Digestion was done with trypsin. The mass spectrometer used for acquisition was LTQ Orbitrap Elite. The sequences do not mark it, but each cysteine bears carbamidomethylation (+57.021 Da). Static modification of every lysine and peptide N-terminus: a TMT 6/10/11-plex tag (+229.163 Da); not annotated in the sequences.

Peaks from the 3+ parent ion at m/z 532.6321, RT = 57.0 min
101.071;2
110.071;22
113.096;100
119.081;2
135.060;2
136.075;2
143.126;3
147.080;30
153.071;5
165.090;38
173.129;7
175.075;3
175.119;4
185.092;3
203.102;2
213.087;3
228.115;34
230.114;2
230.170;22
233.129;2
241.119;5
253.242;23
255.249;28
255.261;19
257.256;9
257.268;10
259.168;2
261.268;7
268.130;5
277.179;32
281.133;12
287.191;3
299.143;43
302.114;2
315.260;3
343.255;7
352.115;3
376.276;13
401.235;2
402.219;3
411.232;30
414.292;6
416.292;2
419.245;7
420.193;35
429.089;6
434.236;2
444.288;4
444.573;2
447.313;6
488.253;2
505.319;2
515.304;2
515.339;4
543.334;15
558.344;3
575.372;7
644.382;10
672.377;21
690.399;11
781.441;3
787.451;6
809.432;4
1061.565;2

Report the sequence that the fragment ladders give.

Precursor record: m/z 532.6321 | charge 3+ | neutral mass 1594.874 Da.

From the C-terminus, the y series, with water plus one proton (19.018) as its origin:
y1 376.276: +357.258 = K(+229.16)
y2 447.313: +71.037 = A
y3 575.372: +128.059 = Q
y4 690.399: +115.027 = D
y5 787.451: +97.052 = P
From the final y ion to the full peptide (MH+): 808.43 = an unread stretch

Reading from the N-terminal end, the b series starts at a proton (1.007):
b1 343.255: +342.248 = L/I with the terminal +229.16
b2 414.292: +71.037 = A
b3 543.334: +129.042 = E
b4 672.377: +129.043 = E
b5 809.432: +137.055 = H

Result: LAEEHPDQAK, 1594.872 Da (calculated). The mass differences alone cannot distinguish L from I.

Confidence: very strong, 99%
Annotation: imm. Q 101.071 | imm. H 110.071 | intact tag 230.170 | a1+ 315.260 | b1+ 343.255 | y1+ 376.276 | b2+ 414.292 | y2+ 447.313 | a3+ 515.339 | b3+ 543.334 | y3-NH3+ 558.344 | y3+ 575.372 | a4+ 644.382 | b4+ 672.377 | y4+ 690.399 | a5+ 781.441 | y5+ 787.451 | b5+ 809.432